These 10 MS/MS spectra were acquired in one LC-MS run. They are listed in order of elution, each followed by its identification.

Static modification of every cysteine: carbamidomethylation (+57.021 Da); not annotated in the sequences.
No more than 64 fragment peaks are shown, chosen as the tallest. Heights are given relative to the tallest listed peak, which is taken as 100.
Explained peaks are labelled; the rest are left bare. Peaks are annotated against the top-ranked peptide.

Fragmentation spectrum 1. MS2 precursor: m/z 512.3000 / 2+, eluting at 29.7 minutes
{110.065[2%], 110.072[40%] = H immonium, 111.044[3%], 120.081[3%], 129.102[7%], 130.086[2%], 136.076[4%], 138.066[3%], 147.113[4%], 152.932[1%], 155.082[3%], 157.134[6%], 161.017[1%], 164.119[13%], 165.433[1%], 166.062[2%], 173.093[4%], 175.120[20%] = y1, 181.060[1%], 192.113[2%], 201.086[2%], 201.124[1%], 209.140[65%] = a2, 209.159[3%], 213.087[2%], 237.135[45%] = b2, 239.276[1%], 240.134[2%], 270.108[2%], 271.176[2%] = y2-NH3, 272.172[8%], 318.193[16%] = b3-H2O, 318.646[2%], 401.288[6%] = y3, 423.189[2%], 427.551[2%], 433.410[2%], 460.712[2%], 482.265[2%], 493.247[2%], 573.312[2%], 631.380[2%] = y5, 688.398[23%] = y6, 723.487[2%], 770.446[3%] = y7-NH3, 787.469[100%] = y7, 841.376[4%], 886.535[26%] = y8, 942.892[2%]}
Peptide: HVVGTEIIR - very high, 99%
Modifications: none
Intensity explained: 76%
Neutral mass: 1022.585 Da

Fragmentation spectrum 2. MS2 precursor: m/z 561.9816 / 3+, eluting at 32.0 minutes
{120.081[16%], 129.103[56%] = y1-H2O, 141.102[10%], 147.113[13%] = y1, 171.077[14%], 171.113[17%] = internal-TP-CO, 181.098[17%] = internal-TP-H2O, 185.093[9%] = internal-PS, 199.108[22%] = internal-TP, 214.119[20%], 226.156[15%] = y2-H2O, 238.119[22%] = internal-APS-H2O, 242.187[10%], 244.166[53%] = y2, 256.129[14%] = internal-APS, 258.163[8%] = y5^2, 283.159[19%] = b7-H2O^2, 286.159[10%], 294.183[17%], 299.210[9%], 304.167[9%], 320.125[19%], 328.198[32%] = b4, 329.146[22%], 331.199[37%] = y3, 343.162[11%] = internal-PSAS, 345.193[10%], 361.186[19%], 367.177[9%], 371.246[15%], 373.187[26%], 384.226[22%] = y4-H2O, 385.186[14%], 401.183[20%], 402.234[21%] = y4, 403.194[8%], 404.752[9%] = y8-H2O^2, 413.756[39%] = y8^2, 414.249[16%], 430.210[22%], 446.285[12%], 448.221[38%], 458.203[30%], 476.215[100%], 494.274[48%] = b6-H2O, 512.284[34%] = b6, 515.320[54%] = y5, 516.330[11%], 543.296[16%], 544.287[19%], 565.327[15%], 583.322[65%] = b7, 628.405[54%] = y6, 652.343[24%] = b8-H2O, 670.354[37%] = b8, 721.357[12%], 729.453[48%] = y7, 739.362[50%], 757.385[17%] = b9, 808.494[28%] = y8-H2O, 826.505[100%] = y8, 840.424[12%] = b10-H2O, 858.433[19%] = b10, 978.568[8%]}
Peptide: KGAAPSASSTPTIIASPK - very high, 99%
Modifications: none
Intensity explained: 61%
Neutral mass: 1682.923 Da

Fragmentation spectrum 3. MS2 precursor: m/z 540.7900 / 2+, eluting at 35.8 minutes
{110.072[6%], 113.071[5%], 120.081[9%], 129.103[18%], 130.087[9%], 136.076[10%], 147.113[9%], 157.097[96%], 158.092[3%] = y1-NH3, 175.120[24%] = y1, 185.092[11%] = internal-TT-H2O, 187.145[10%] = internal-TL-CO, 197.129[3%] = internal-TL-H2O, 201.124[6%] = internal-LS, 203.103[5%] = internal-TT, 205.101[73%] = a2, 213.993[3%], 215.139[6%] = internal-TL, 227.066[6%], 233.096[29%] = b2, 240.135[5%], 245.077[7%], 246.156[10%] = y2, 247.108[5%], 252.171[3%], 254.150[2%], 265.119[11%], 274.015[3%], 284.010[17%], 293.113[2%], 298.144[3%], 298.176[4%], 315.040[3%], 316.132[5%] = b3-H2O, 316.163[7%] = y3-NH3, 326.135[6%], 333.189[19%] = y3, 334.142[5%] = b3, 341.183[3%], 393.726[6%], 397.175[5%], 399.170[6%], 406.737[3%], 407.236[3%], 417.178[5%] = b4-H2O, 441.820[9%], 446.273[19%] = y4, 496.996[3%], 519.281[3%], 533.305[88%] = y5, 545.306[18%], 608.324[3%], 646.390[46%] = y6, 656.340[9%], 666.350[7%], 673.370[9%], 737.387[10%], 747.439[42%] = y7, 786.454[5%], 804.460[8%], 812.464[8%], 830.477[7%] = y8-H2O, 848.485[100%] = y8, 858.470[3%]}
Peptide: TMTTLSISAR - very high, 99%
Modifications: none
Intensity explained: 59%
Neutral mass: 1079.565 Da

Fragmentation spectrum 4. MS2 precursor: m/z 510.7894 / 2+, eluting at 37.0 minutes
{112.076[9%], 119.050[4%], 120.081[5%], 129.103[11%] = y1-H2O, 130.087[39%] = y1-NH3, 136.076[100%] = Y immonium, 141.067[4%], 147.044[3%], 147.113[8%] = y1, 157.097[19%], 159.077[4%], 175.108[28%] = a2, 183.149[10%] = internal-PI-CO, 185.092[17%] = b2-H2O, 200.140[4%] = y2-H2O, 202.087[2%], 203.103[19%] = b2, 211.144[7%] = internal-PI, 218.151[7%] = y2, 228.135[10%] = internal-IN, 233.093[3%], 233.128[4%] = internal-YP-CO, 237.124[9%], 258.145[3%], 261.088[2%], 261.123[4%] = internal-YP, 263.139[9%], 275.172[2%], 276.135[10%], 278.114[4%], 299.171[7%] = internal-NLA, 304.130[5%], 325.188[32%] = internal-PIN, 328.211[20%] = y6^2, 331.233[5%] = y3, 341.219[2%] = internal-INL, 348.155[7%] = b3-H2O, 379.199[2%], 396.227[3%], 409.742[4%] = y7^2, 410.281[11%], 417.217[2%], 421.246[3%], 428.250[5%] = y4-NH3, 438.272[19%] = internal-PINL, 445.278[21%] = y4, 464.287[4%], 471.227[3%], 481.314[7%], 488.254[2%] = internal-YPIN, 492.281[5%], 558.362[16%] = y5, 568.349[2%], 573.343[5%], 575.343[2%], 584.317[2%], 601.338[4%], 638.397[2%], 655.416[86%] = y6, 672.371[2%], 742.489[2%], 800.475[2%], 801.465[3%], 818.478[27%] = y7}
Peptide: TTYPINLAK - very high, 99%
Modifications: none
Intensity explained: 76%
Neutral mass: 1019.564 Da

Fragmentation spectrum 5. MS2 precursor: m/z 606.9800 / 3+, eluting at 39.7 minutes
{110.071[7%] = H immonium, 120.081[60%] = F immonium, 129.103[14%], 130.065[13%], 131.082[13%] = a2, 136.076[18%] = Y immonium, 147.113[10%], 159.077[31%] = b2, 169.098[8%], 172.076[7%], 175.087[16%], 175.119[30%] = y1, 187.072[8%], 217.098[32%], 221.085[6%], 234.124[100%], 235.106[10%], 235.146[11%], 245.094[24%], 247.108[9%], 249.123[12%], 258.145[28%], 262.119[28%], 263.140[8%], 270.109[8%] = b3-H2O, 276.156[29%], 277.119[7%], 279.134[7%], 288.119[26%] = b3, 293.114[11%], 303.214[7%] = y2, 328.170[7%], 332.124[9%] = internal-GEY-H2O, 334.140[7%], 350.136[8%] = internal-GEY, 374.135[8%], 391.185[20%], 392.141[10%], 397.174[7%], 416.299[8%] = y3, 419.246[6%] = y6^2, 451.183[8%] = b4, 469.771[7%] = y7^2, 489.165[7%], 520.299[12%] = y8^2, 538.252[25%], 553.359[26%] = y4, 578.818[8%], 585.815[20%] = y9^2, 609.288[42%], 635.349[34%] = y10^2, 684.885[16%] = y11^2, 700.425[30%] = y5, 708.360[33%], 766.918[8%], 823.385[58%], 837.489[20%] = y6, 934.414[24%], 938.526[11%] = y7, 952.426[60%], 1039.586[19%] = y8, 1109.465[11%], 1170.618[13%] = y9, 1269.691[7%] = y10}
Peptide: TGEYVVMTTHFHLKR - very high, 99%
Modifications: none
Intensity explained: 38%
Neutral mass: 1817.918 Da

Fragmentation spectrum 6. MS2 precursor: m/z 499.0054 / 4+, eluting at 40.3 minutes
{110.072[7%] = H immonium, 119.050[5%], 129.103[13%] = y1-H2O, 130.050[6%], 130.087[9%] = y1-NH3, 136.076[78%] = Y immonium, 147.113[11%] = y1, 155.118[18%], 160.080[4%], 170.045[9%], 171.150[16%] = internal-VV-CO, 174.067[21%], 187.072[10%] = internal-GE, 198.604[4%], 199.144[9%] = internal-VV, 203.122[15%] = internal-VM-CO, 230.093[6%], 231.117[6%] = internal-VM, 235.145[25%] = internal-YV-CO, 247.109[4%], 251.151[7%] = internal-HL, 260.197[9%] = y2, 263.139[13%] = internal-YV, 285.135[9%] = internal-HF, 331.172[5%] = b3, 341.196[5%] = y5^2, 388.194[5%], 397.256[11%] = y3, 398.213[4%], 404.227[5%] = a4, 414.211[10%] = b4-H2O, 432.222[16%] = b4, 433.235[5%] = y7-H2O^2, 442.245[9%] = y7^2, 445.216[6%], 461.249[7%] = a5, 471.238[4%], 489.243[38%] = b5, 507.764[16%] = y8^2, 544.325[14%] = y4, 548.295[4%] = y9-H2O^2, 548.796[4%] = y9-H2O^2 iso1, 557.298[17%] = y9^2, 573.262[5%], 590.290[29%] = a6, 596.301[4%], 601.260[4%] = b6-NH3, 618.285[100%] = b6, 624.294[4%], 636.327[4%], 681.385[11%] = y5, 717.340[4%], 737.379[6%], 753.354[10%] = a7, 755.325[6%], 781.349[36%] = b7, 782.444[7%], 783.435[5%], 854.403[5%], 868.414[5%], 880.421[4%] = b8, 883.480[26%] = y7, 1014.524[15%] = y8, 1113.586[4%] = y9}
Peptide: RSSTGEYVVMTTHFHLK - very high, 99%
Modifications: none
Intensity explained: 81%
Neutral mass: 1991.992 Da

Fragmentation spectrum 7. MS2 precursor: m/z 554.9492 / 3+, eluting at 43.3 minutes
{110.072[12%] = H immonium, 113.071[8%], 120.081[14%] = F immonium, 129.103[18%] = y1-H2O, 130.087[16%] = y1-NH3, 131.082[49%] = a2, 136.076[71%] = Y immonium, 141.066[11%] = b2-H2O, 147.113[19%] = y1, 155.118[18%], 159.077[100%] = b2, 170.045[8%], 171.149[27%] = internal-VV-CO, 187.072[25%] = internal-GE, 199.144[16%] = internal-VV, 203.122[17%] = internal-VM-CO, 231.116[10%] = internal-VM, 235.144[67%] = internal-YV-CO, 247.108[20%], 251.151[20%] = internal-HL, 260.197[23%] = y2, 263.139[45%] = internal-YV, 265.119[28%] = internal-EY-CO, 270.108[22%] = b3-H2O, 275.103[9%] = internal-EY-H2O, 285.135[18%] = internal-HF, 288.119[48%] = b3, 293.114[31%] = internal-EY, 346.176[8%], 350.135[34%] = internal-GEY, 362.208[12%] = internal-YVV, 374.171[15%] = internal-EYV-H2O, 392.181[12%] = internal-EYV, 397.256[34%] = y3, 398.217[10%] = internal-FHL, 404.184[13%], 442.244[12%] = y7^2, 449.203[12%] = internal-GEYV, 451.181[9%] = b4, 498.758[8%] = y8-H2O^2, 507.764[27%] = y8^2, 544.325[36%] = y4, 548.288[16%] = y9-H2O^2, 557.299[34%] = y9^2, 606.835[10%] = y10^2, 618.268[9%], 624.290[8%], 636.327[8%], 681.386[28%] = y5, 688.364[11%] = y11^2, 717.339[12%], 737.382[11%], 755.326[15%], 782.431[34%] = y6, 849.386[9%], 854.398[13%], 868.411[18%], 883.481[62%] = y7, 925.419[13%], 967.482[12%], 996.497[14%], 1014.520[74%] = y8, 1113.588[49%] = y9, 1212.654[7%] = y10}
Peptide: TGEYVVMTTHFHLK - very high, 99%
Modifications: none
Intensity explained: 85%
Neutral mass: 1661.826 Da

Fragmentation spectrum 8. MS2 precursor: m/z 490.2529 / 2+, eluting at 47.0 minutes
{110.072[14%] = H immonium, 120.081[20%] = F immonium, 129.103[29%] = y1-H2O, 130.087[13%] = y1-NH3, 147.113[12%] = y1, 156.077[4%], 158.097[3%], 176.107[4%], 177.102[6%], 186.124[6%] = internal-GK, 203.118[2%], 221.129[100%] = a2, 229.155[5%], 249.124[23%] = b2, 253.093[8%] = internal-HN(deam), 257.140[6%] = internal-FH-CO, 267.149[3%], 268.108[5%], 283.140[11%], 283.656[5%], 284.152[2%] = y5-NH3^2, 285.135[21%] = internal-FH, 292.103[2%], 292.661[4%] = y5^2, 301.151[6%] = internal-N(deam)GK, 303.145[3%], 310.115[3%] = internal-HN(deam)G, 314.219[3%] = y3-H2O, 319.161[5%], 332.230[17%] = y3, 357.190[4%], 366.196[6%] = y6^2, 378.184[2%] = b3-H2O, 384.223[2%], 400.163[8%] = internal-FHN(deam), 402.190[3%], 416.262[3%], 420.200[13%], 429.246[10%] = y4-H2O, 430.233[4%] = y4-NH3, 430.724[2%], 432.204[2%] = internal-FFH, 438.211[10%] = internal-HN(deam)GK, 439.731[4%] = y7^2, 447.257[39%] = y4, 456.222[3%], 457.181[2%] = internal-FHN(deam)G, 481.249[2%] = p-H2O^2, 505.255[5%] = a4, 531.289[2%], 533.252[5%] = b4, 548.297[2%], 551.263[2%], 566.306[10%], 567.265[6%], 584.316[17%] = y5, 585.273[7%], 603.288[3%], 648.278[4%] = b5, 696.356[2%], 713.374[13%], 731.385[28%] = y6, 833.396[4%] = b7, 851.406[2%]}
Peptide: TFFHN(deam)GKK - very high, 99%
Modifications: deamidation on N5
Intensity explained: 76%
Neutral mass: 978.491 Da

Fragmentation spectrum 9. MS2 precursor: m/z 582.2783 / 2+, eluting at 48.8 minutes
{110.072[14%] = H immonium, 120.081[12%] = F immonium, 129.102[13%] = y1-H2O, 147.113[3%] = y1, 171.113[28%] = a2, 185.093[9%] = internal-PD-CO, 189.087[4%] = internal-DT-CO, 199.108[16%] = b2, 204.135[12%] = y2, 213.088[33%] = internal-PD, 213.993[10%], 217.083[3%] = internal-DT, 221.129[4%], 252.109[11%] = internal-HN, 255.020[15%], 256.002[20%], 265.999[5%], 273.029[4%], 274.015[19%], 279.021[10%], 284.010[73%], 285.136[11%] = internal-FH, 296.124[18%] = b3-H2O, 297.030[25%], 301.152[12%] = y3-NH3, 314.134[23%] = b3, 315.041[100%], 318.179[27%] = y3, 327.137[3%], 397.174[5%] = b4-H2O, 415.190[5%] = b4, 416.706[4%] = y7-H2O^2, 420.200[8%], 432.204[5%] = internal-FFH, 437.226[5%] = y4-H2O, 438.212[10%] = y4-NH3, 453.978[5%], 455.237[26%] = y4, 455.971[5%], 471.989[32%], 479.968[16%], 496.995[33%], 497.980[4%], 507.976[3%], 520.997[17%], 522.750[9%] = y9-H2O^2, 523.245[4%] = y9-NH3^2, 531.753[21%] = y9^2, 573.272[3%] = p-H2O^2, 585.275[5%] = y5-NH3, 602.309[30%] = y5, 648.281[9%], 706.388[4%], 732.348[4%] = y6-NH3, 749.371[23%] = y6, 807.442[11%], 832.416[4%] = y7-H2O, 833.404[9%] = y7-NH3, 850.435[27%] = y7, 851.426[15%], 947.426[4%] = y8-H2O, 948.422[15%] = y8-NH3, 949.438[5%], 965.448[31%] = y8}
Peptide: TPDTFFHNGK - very high, 99%
Modifications: none
Intensity explained: 52%
Neutral mass: 1162.542 Da

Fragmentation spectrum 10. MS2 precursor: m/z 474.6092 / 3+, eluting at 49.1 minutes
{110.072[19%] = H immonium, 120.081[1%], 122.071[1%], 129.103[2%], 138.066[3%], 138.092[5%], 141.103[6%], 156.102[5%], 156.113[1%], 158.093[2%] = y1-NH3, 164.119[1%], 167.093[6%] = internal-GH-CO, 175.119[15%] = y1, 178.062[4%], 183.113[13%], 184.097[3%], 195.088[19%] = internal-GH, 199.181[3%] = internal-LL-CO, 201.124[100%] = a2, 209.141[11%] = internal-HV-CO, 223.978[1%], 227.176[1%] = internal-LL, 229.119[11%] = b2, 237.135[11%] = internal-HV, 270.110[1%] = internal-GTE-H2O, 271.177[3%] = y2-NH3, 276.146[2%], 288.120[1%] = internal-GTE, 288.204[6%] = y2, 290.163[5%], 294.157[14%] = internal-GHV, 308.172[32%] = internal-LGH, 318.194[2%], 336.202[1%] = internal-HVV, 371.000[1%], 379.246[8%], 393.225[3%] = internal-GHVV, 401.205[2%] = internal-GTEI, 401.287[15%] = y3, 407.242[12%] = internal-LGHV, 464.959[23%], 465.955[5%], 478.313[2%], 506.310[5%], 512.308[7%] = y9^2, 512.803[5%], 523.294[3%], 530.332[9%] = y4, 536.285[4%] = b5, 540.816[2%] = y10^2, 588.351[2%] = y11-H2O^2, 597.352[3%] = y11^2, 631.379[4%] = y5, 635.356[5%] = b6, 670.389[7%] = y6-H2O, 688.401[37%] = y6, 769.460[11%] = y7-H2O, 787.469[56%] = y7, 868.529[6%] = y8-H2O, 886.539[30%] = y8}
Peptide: DLLGHVVGTEIIR - very high, 99%
Modifications: none
Intensity explained: 81%
Neutral mass: 1420.806 Da

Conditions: The sample was taken from Homo sapiens. Fragment ions were generated by HCD.